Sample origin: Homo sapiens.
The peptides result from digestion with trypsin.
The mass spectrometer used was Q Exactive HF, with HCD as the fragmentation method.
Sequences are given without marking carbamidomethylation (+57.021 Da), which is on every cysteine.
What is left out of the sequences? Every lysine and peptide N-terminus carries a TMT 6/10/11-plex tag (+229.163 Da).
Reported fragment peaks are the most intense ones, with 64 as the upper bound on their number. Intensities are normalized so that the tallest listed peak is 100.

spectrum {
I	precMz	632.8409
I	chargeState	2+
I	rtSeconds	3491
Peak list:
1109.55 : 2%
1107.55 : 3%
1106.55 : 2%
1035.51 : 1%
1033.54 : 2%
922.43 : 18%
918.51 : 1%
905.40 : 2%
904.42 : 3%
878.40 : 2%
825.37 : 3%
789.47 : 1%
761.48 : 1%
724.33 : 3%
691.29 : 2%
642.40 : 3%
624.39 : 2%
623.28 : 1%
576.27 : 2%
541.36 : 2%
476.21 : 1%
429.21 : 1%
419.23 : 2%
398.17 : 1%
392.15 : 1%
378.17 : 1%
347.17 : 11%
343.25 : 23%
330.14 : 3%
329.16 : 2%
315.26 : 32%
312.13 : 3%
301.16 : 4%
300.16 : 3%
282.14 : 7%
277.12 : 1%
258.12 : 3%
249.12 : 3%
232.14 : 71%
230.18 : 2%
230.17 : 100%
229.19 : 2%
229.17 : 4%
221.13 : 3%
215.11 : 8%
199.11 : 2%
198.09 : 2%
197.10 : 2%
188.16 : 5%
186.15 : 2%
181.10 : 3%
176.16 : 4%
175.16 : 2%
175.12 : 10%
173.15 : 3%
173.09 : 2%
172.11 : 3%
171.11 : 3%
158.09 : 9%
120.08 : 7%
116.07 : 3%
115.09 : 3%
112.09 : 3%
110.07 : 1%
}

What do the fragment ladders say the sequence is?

The precursor's neutral mass is 1263.667 Da, given m/z 632.8409 and charge 2+.

The y series goes from the C-terminus, and its starting value is water plus a proton (19.018):
y1 175.12: +156.10 = R
y2 232.14: +57.02 = G
y3 347.17: +115.03 = perhaps D
y4 476.21: +129.04 = E
y5 623.28: +147.07 = F
y6 724.33: +101.05 = T
y7 825.37: +101.04 = T
y8 922.43: +97.06 = P
Step from the last y ion to MH+: 342.24 = L/I with the terminal +229.16

The b ladder begins at 1.007 (a proton) and is read from the N-terminus:
b1 343.25: +342.24 = L/I with the terminal +229.16
b3 541.36: +198.11 = maybe P + T; order not shown
b4 642.40: +101.04 = T
b5 789.47: +147.07 = F
b6 918.51: +129.04 = E
b7 1033.54: +115.03 = perhaps D
From the last b ion to the whole peptide (MH+ - H2O): 213.12 = maybe G + R, or N + V; order not shown

These singly charged ions give only part of the sequence: LPTTFE[115.03 Da]GR. Mass does not tell L from I, so L stands for either.

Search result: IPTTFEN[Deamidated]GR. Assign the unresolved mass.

- N[Deamidated]: calculated 115.027, observed 115.03
The whole peptide comes to 1263.666 Da, against 1263.667 measured.

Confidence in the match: very high
Matched peaks:
112.09: imm R-NH3
120.08: imm F
158.09: y1-NH3
171.11: internal PT-CO
175.12: y1
181.10: internal PT-H2O
199.11: internal PT
215.11: y2-NH3
221.13: internal TF-CO
230.17: whole tag
232.14: y2
249.12: internal TF
277.12: internal FE
282.14: internal PTT-H2O
300.16: internal PTT
315.26: a1
329.16: y3-H2O
330.14: y3-NH3
343.25: b1
347.17: y3
378.17: internal TFE
392.15: internal FEN[Deamidated]
476.21: y4
541.36: b3
576.27: internal PTTFE
623.28: y5
624.39: b4-H2O
642.40: b4
691.29: internal PTTFEN[Deamidated]
724.33: y6
761.48: a5
789.47: b5
825.37: y7
904.42: y8-H2O
905.40: y8-NH3
918.51: b6
922.43: y8
1033.54: b7